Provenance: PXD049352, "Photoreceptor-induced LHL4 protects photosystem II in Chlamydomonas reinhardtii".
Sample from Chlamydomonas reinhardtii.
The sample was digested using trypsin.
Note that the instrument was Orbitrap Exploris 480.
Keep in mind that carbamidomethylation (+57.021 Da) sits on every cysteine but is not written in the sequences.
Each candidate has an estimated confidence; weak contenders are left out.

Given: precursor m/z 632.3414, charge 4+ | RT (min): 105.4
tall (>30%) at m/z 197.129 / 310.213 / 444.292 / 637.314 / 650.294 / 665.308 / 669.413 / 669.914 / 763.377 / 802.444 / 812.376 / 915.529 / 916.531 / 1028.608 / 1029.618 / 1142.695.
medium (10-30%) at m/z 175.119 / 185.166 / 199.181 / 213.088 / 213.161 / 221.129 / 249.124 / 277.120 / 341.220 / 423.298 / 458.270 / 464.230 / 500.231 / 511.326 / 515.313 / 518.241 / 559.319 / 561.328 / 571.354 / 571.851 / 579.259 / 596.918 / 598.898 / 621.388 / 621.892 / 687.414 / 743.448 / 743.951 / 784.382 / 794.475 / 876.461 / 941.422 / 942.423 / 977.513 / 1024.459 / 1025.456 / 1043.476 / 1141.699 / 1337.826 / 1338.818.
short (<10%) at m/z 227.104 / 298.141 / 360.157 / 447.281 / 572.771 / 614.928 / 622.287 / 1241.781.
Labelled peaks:
175.119: y(1) +R
444.292: y(4) +GIV
559.319: y(5) +D
687.414: y(6) +K
802.444: y(7) +D
915.529: y(8) +L
458.270: y(8)^2+
1028.608: y(9) +L
1141.699: y(10) +L
571.354: y(10)^2+
1337.826: y(12) +PV
669.413: y(12)^2+
518.241: b(4)
665.308: b(5) +F
812.376: b(6) +F
941.422: b(7) +E
500.231: b(4)-18
1024.459: b(8)-18
1025.456: b(8)-17
637.314: a(5)
784.382: a(6)
310.213: int(PVL)
423.298: int(PVLL)
622.287: int(PTFFE)
916.531: y(8) iso1
1029.618: y(9) iso1
1142.695: y(10) iso1
Peptide: RM[+31.9898]PTFFETFPVLLLDKDGIVR
Estimated confidence: 0.80
Not ruled out: -
Neutral mass: 2525.336 Da